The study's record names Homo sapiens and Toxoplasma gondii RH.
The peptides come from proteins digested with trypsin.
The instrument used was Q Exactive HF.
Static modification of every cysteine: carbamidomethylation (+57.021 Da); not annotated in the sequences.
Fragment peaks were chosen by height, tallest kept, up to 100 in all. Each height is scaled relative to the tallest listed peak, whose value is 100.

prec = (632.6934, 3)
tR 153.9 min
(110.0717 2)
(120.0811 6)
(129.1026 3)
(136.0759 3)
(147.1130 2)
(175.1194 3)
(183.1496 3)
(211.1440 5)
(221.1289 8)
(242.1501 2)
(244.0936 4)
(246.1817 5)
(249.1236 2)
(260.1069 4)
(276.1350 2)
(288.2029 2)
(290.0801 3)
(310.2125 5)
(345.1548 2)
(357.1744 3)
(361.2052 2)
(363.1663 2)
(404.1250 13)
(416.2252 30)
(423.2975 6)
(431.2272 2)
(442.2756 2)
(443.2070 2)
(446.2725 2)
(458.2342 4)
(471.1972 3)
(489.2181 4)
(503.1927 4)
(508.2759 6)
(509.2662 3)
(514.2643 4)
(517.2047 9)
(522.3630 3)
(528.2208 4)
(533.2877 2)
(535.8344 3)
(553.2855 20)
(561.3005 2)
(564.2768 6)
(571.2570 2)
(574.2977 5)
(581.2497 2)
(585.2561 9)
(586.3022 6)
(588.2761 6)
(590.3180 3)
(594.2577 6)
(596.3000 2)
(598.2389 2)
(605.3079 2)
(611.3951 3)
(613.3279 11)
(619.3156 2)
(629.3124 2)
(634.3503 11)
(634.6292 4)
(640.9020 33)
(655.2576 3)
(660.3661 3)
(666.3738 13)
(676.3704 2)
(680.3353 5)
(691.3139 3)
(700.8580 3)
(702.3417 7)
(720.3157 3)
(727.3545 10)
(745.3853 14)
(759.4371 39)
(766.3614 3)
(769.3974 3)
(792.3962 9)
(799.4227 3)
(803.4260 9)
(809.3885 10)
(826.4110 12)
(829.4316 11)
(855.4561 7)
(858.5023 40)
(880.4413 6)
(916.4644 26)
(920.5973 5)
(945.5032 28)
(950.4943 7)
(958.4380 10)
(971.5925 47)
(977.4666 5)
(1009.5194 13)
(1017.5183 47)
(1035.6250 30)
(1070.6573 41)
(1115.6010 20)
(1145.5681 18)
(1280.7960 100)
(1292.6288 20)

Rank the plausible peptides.
VCENIPIVLVGNKVDVK 99%

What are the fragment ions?
y12 at 1280.7960 | y9 at 971.5925 | y10 at 1070.6573 | y8 at 858.5023 | y7 at 759.4371 | y12++ at 640.9020 | int. CEN at 404.1250 | b7 at 826.4110 | b7-NH3 at 809.3885 | int. CENI at 517.2047 | int. IPIV at 423.2975 | int. PIV at 310.2125 | y2 at 246.1817 | b4 at 503.1927 | b2 at 260.1069 | int. PIVLV at 522.3630 | y10++ at 535.8344 | y1-H2O at 129.1026 | int. ENI at 357.1744 | y1 at 147.1130 | y3 at 361.2052

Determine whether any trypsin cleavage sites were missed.
1, namely after K13.

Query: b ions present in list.
b2, b4 and b7.

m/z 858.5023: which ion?
The ion at m/z 858.5023 is y8, corresponding to the last 8 residues (VGNKVDVK), charge 1+.

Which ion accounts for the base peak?
Peak at m/z 1280.7960, assigned y12: the last 12 residues (PIVLVGNKVDVK), charge 1+.